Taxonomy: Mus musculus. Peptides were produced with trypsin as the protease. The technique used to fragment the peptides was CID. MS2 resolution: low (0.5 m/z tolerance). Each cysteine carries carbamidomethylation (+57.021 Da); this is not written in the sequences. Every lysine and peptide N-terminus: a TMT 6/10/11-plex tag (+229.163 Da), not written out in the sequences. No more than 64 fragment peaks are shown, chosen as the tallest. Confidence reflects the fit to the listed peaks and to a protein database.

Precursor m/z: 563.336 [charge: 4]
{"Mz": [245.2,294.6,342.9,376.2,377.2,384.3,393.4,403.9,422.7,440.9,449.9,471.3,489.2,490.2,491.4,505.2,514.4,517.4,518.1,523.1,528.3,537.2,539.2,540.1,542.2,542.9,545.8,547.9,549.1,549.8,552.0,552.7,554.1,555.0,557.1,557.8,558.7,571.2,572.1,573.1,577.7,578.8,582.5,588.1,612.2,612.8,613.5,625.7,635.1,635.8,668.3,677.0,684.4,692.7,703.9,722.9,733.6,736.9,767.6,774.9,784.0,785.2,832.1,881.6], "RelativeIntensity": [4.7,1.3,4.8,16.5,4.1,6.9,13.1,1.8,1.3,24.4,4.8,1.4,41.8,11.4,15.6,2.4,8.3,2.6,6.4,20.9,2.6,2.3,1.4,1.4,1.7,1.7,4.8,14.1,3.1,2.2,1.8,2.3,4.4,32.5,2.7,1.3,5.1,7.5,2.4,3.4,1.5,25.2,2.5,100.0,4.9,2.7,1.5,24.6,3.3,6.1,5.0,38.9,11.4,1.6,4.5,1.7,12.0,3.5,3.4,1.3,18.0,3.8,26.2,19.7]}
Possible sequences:
1. NGGLITLEELHQQVLK - confident, 99%
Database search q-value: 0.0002
Species: Mus musculus
Residues whose order the peaks leave open: N1-L4
Labelled peaks: 376.2 [y1 +K], 489.2 [y2 +L], 588.1 [y3 +V], 491.4 [y6 2+ +HQQ], 547.9 [y7 2+ +L], 612.2 [y8 2+ +E], 677.0 [y9 2+ +E], 733.6 [y10 2+ +L], 784.0 [y11 2+ +T], 523.1 [y11 3+], 571.2 [b4], 684.4 [b5 +I], 393.4 [b6 2+ +T], 514.4 [b8 2+ +LE], 578.8 [b9 2+ +E], 703.9 [b11 2+ +LH], 832.1 [b13 2+ +QQ], 881.6 [b14 2+ +V], 377.2 [y1 iso1], 490.2 [y2 iso1], 572.1 [b4 iso1]